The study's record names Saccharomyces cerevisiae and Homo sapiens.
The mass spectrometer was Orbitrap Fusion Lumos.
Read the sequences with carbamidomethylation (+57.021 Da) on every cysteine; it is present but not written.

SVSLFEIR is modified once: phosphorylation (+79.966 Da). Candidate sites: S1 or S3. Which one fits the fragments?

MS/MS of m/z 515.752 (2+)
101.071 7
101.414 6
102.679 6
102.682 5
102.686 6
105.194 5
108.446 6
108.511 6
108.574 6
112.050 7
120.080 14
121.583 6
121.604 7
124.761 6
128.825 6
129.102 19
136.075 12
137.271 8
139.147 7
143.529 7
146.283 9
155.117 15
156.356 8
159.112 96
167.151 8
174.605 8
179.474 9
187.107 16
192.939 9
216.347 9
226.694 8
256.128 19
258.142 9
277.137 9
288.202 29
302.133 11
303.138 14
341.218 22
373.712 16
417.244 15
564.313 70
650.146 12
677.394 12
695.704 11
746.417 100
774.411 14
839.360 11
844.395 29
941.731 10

The modification resides on S3; written in full, SVS(ph)LFEIR. A fit to b2 at 187.107 and y6 at 844.395 is obtained with S3 and not with S1.

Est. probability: 99%
Identified fragments: 120.080: immonium F, 159.112: a2, 187.107: b2, 256.128: b3-H3PO4, 288.202: y2, 373.712: y6-H3PO4++, 417.244: y3, 564.313: y4, 677.394: y5, 746.417: y6-H3PO4, 844.395: y6